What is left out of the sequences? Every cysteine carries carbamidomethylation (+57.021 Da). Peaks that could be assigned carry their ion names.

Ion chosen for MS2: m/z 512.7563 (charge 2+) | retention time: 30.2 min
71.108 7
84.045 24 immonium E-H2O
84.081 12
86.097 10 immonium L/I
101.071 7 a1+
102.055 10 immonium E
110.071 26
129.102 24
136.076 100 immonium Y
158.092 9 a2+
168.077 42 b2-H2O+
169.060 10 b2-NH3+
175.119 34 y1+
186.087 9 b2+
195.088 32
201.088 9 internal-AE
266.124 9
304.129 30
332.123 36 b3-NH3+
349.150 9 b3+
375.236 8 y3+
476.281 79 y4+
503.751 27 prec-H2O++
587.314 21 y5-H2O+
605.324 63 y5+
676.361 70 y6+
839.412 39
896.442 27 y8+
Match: QGYAETSLR, 99%
PTMs: none | Formula: C43H69N13O16 | Precursor mass error: -0.5 ppm | Explained intensity: 77% | Cleavages seen: 7 of 8 | Order not fixed by the main ion series: S7-L8

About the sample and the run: The sample under study is from Microbacterium sp. Experimental condition: strain: Viu2A. Enzyme: trypsin. The data come from Q Exactive HF.